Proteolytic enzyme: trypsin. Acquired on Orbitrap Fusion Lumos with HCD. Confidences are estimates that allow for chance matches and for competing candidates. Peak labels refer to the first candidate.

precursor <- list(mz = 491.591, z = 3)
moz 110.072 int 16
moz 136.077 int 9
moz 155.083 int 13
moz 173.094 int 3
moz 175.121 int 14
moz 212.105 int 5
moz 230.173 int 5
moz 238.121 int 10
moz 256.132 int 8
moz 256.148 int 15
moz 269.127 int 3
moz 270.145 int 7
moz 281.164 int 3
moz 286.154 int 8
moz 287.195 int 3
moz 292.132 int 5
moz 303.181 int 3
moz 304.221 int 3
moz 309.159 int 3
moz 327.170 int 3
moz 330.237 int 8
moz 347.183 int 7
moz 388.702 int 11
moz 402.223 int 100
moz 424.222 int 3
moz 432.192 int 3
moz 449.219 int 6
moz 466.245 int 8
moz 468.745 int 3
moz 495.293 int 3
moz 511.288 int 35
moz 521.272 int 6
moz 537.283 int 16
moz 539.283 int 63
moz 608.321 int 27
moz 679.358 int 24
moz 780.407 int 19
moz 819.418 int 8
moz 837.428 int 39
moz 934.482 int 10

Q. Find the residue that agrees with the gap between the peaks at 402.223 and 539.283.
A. Subtraction gives 137.060, which matches the residue mass of histidine (H) (137.059).

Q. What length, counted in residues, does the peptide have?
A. 12 amino acid residues.

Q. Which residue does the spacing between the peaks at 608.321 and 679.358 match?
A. Observed 71.037, residue mass 71.037, matched to alanine (A).

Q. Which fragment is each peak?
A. 175.12 (y1) | 303.18 (y2) | 466.25 (y3) | 537.28 (y4) | 608.32 (y5) | 679.36 (y6) | 780.41 (y7) | 837.43 (y8) | 934.48 (y9) | 287.20 (b1) | 402.22 (b2) | 539.28 (b3) | 270.15 (b3^2) | 347.18 (b5^2) | 468.75 (b8^2) | 286.15 (y2-NH3) | 449.22 (y3-NH3) | 819.42 (y8-H2O) | 521.27 (b3-H2O) | 388.70 (b6-H2O^2) | 424.22 (b7-H2O^2) | 511.29 (a3) | 155.08 (int. PG) | 173.09 (int. TA) | 238.12 (int. PGT-H2O) | 256.13 (int. PGT) | 292.13 (int. YQ) | 327.17 (int. PGTA) | 110.07 (imm H) | 136.08 (imm Y) | 230.17 (cleaved tag)

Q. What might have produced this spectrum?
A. [+229.1629]-GDHPGTAAAYQR
Confidence in the match: secure
Lower-ranked matches: none found

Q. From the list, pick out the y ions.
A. y1, y2, y3, y4, y5, y6, y7, y8 and y9.

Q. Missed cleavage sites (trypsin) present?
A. The peptide contains none.

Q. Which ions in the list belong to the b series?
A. b1, b2, b3, b5 and b8.